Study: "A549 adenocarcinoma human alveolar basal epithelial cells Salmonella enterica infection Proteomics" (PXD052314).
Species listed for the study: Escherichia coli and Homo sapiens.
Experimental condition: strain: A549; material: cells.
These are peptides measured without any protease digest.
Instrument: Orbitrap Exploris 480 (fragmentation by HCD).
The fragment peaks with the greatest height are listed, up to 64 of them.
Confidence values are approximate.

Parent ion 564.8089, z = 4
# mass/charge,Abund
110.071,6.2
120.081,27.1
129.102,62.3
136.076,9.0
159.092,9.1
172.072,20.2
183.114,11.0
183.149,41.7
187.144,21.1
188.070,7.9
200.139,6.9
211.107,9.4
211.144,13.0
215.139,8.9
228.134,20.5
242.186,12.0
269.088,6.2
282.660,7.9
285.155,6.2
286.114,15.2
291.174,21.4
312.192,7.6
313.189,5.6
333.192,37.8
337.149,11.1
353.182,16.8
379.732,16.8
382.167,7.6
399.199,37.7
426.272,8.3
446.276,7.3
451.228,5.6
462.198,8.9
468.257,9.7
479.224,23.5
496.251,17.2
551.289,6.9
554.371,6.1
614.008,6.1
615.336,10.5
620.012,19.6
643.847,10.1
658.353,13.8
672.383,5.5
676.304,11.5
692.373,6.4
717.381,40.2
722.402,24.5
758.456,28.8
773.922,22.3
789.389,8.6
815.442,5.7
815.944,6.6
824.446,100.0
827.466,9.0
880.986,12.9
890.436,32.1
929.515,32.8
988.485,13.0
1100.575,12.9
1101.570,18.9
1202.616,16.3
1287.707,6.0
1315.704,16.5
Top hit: INGNPITIFQERDPSKIKW (prob. 99%)
Modified residues: none; Molecular formula: C103H162N28O29; Precursor error: +0.1 ppm; Cleavages seen: 12 of 18; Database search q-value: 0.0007; Protein match: Glyceraldehyde-3-phosphate dehydrogenase (GAPDH, P04406); Position in protein: 69-87; Organism: Homo sapiens; Precursor neutral mass: 2255.206 Da
Fragment matches:
Imm-F 120.081
Imm-W 159.092
internal NG 172.072
internal PI-CO 183.149
internal IT-CO 187.144
a_2 200.139
b_2-NH3 211.107
internal PI 211.144
internal IT 215.139
b_2 228.134
internal KI 242.186
b_3 285.155
internal NGN 286.114
internal PIT 312.192
internal PSK 313.189
y_2 333.192
y_6(2+) 379.732
b_4 399.199
internal PSKI 426.272
y_3 446.276
a_5 468.257
b_5-NH3 479.224
b_5 496.251
y_15(3+) 620.012
y_10(2+) 643.847
b_12(2+) 692.373
y_11(2+) 717.381
y_6 758.456
y_12(2+) 773.922
y_13-H2O(2+) 815.442
y_13-H2O(2+) isotope 815.944
y_13(2+) 824.446
y_14(2+) 880.986
y_15(2+) 929.515